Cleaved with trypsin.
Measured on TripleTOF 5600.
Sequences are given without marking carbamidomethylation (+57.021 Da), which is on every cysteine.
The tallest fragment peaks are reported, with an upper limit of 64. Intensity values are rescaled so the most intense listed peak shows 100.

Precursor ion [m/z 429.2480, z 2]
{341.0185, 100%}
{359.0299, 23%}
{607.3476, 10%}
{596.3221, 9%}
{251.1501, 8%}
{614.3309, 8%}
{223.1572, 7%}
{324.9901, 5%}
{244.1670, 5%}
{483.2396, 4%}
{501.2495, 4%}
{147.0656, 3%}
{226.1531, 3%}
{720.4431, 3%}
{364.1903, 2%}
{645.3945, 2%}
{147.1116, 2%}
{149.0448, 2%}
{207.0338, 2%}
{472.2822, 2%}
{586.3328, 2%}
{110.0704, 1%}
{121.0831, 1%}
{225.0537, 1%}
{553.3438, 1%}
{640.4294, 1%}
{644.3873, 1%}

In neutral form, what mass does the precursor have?
In daltons, 856.481, from (m/z − 1.00728) × 2.

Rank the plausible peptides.
HIYSIPK (0.98)

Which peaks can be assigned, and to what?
[(607.3476, "y5"), (596.3221, "b5-H2O"), (251.1501, "b2"), (614.3309, "b5"), (223.1572, "a2"), (244.1670, "y2"), (483.2396, "b4-H2O"), (501.2495, "b4"), (720.4431, "y6"), (364.1903, "IYS internal"), (147.1116, "y1"), (586.3328, "a5"), (110.0704, "imm H")]